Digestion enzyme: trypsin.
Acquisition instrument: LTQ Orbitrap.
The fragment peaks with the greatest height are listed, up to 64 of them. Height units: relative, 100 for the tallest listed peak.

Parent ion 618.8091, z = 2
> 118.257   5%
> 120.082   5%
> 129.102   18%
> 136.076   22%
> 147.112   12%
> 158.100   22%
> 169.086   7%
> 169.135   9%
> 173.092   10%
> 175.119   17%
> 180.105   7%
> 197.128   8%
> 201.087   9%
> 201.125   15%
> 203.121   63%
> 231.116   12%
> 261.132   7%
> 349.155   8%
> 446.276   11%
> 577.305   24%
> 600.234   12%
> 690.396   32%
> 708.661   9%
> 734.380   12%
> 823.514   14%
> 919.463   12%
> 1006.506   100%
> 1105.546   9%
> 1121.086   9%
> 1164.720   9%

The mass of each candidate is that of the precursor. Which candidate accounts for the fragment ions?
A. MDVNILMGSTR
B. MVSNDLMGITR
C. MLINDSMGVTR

B. The number of matched b and y ions is 2 for A, 8 for B and 2 for C.

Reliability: near certain
Interpreted peaks:
175.119 → y1
203.121 → a2
231.116 → b2
446.276 → y4
577.305 → y5
690.396 → y6
919.463 → y8
1006.506 → y9
1105.546 → y10